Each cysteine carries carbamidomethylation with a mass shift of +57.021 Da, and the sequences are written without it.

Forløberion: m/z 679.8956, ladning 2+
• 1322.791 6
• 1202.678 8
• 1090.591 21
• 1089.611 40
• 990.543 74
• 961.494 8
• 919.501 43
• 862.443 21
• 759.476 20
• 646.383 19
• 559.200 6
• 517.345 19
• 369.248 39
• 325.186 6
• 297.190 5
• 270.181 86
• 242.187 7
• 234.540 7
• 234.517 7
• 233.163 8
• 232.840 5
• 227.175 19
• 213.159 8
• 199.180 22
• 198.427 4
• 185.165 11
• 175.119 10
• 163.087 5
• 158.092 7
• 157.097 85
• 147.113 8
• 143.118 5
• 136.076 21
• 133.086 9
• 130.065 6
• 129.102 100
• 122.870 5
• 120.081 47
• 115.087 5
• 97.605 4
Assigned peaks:
| m/z | ion |
|---|---|
| 129.102 | a1 |
| 270.181 | b2 |
| 157.097 | b1 |
| 990.543 | y8 |
| 919.501 | y7 |
| 1089.611 | y9 |
| 369.248 | b3 |
| 759.476 | y6 |
| 646.383 | y5 |
| 517.345 | y4 |
| 185.165 | int. IV-CO |
| 1202.678 | y10 |
| 213.159 | int. IV |
| 147.113 | y1 |
| 242.187 | a2 |
Proposed peptides:
1) (carb)-IIVACIETLRK - near certain
Modified residues: carbamylation on the N-terminus; Molecular formula: C59H107N17O17S; Precursor error: +1.1 ppm; Intensity explained: 68%; Bonds covered: 8 of 10; Source protein: Cytoskeleton-associated protein 5 (CKAP5, Q14008); Location: 140-150; Organism: Homo sapiens; Residues whose order the peaks leave open: T8-R10

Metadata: Species sampled: Homo sapiens. The sample: material: lung tissue; clinical group: adjacent non-tumor lung; method: label-free LC-MS/MS, Q Exactive, basic reversed-phase fractionation; fraction: bRPLC fraction 12. The digestion used trypsin. Frag. method: HCD.